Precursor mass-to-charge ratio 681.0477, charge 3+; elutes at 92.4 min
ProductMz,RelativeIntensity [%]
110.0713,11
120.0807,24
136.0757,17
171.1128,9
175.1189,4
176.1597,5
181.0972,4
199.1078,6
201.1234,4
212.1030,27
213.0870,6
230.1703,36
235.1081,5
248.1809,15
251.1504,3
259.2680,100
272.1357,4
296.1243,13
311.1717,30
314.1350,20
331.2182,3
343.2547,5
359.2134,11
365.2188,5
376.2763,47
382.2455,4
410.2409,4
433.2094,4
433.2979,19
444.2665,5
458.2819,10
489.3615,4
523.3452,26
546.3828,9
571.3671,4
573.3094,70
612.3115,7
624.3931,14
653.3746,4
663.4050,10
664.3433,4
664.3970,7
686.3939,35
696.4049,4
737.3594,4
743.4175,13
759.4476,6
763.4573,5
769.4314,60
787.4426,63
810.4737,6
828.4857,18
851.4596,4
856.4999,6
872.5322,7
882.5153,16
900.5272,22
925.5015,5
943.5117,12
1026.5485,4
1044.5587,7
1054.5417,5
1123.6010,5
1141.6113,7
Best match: [+229.1629]-EVDITLPTDFGTFK[+229.1629], 0.99
Modifications: a TMT 6/10/11-plex tag on the N-terminus and a TMT 6/10/11-plex tag on K14; Monoisotopic mass: 2040.1185 Da; Explained intensity: 62%; Cleavages seen: 12 of 13; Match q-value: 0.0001; Source protein: Riboflavin biosynthesis protein RibBA (ribBA, P17620); Protein positions: 207-220; Observed mass: 2040.121 Da
Explained peaks: 376.2763 is y1, 523.3452 is y2, 624.3931 is y3, 828.4857 is y5, 943.5117 is y6, 1044.5587 is y7, 1141.6113 is y8, 359.2134 is b1, 458.2819 is b2, 573.3094 is b3, 686.3939 is b4, 787.4426 is b5, 900.5272 is b6, 663.4050 is y4-H2O, 810.4737 is y5-H2O, 925.5015 is y6-H2O, 1026.5485 is y7-H2O, 1123.6010 is y8-H2O, 769.4314 is b5-H2O, 882.5153 is b6-H2O, 331.2182 is a1, 759.4476 is a5, 872.5322 is a6, 171.1128 is internal PT-CO, 181.0972 is internal PT-H2O, 199.1078 is internal PT, 296.1243 is internal PTD-H2O, 314.1350 is internal PTD, 120.0807 is imm F, 230.1703 is whole tag

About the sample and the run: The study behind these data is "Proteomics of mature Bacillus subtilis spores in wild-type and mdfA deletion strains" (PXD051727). In terms of species, the sample is from Bacillus subtilis PY79. Recorded for this sample: strain: PY79; material: mature spores; extract: high pH reversed-phase peptide fraction; fraction: 5. The digesting enzyme was trypsin. Recorded on Orbitrap Fusion.